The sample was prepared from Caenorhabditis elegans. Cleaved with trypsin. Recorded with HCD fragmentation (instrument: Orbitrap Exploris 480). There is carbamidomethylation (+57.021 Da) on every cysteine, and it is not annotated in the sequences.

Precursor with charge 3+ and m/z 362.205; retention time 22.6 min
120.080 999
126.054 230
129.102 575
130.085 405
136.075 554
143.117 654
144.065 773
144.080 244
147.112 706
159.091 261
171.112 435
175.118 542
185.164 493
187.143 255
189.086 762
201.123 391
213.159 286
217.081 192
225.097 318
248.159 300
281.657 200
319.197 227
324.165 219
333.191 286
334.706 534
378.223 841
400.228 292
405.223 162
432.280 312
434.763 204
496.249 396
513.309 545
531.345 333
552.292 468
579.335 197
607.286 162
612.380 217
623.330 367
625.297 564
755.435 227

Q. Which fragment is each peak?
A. 147.11 -> y1, 248.16 -> y2, 319.20 -> y3, 432.28 -> y4, 531.35 -> y5, 334.71 -> y6^2+, 755.44 -> y7, 378.22 -> y7^2+, 434.76 -> y8^2+, 217.08 -> b2, 129.10 -> y1-H2O, 130.09 -> y1-NH3, 189.09 -> a2, 324.17 -> int(SHV)

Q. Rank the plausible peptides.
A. DTISHVIATK, very strong, 99%

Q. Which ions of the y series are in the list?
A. y1, y2, y3, y4, y5, y6, y7 and y8.

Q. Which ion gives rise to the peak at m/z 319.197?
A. Peak at m/z 319.197, assigned y3: the last 3 residues (ATK), charge 1+.